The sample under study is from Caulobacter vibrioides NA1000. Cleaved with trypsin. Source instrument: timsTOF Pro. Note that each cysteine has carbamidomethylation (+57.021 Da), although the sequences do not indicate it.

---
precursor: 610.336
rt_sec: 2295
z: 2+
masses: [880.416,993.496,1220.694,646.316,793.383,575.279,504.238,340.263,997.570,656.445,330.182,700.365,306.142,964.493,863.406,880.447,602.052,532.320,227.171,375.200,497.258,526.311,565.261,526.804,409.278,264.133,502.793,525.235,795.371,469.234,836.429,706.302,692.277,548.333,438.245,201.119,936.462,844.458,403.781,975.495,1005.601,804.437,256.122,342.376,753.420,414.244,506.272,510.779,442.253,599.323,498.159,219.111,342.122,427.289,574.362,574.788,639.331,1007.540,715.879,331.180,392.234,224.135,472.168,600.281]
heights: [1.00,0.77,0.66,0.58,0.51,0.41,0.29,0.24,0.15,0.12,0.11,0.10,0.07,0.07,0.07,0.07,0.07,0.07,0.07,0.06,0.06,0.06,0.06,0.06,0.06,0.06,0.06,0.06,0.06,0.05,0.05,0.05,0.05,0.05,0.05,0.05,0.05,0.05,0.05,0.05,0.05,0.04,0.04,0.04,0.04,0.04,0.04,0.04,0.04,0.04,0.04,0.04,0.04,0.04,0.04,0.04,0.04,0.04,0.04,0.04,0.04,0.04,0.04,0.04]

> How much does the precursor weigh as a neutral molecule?
1218.657 Da, i.e. (m/z − 1.00728) × 2.

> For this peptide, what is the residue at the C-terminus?
R, that is, arginine.

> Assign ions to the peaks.
y3 +AER at 375.200, y4 +E at 504.238, y5 +A at 575.279, y6 +A at 646.316, y7 +F at 793.383, y8 +S at 880.416, y9 +L at 993.496, y9 2+ at 497.258, b3 +ILL at 340.263, b4 +S at 427.289, b5 +F at 574.362, y8-NH3 at 863.406, y9-H2O at 975.495, b4-H2O at 409.278, internal FA at 219.111, internal SFA at 306.142

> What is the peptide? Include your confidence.
ILLSFAAEAER
Estimated probability: 0.99
Other candidates: none in contention

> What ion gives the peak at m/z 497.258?
The peak at m/z 497.258 is assigned to y9 2+, which represents the last 9 residues (LSFAAEAER), charge 2+.

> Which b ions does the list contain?
b3, b4 and b5.

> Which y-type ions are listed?
y3, y4, y5, y6, y7, y8 and y9.

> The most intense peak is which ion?
Ion y8 is the peak at m/z 880.416: the last 8 residues (SFAAEAER), charge 1+.